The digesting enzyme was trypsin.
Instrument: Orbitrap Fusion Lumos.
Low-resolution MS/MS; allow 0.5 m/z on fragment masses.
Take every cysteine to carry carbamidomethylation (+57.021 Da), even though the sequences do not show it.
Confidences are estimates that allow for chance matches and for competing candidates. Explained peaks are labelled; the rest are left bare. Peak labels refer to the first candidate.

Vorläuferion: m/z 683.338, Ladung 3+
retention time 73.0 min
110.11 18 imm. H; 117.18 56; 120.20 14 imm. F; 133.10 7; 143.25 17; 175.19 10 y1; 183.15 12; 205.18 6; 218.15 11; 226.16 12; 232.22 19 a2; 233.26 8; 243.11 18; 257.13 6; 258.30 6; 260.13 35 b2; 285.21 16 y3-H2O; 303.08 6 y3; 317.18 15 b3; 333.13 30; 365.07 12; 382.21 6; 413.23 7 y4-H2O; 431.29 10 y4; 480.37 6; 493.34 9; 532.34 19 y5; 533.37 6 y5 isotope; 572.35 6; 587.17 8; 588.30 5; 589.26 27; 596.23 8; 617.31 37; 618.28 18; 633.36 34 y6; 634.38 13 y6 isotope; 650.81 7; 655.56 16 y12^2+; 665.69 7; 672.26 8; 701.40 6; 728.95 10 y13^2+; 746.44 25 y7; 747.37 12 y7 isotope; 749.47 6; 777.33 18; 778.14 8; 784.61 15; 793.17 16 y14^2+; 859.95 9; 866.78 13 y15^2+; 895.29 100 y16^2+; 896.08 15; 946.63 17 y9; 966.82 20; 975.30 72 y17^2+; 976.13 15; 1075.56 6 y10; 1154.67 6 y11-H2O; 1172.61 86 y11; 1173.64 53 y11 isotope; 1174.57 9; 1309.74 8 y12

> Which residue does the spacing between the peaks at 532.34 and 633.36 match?
Taking the difference yields 101.02, in agreement with threonine (T), residue mass 101.05.

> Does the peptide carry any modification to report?
None.

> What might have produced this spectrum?
VCGFQFHPESILTTQGAR
Assignment confidence: 0.99

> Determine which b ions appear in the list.
b2 and b3.

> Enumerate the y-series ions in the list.
y1, y3, y4, y5, y6, y7, y9, y10, y11, y12, y13, y14, y15, y16 and y17.

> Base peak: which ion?
That peak, m/z 895.29, is y16^2+: the last 16 residues (GFQFHPESILTTQGAR), charge 2+.

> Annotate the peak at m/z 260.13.
The annotation at m/z 260.13 is b2, which stands for the first 2 residues (VC), charge 1+.